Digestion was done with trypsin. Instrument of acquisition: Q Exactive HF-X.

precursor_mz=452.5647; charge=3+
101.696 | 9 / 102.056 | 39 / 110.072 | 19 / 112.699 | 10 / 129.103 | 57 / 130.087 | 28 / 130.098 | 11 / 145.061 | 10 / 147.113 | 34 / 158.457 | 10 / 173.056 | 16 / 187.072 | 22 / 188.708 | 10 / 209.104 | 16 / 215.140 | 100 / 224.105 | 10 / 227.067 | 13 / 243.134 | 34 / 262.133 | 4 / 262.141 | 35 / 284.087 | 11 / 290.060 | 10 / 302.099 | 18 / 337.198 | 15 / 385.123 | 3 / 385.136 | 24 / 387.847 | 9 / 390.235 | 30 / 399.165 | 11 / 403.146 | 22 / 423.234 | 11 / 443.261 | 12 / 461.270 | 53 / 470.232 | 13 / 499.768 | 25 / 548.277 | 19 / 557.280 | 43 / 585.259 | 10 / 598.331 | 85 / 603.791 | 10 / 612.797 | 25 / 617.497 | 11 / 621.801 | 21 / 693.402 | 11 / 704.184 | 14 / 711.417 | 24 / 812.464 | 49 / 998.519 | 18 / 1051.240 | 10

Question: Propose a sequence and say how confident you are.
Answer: LEDGETIHAKDK - very strong

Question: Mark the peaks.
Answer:
102.056,imm(E)
110.072,imm(H)
129.103,y1-H2O
130.087,y1-NH3
145.061,DG-CO internal
147.113,y1
173.056,DG internal
187.072,GE internal
209.104,HA internal
215.140,a2
243.134,b2
262.141,y2
284.087,EDG-H2O internal
302.099,EDG internal
337.198,HAK internal
390.235,y3
403.146,DGET internal
423.234,TIHA internal
443.261,y4-H2O
461.270,y4
499.768,y9^2
548.277,y10-H2O^2
557.280,y10^2
598.331,y5
612.797,y11-H2O^2
621.801,y11^2
693.402,y6-H2O
711.417,y6
812.464,y7
998.519,y9